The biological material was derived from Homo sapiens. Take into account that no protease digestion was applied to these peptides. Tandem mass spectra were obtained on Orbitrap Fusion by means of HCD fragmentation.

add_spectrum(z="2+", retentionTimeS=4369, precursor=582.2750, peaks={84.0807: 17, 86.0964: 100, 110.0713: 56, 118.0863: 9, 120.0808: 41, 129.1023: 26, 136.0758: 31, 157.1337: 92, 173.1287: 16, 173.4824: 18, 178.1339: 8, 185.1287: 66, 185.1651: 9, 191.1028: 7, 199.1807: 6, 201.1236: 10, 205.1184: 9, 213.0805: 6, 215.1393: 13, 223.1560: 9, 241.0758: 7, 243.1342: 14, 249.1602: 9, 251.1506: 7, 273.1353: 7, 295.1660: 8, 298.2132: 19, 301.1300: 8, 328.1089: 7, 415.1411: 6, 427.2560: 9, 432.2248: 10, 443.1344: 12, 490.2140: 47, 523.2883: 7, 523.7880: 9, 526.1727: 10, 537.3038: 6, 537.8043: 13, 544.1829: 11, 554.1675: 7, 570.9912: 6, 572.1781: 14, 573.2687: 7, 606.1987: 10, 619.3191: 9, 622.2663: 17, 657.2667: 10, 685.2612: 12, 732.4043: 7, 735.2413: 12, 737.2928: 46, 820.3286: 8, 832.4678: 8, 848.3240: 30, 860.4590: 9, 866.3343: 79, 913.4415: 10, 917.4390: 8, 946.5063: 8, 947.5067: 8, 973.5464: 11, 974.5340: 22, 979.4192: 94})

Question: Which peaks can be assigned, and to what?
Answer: {"295.1660": "y2 +YL", "432.2248": "y3 +H", "622.2663": "y5 +SC", "737.2928": "y6 +D", "866.3343": "y7 +E", "979.4192": "y8 +L", "490.2140": "y8(2+)", "185.1287": "b2 +AL", "298.2132": "b3 +L", "427.2560": "b4 +E", "848.3240": "y7-18", "157.1337": "a2", "573.2687": "precursor-18(2+)", "213.0805": "internal-CH-28", "215.1393": "internal-LE-28", "241.0758": "internal-CH", "243.1342": "internal-LE", "273.1353": "internal-HY-28", "301.1300": "internal-HY", "328.1089": "internal-SCH", "443.1344": "internal-DSCH", "86.0964": "immonium L/I", "110.0713": "immonium H", "136.0758": "immonium Y"}

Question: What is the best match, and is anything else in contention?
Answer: ALLEDSCHYL (99%)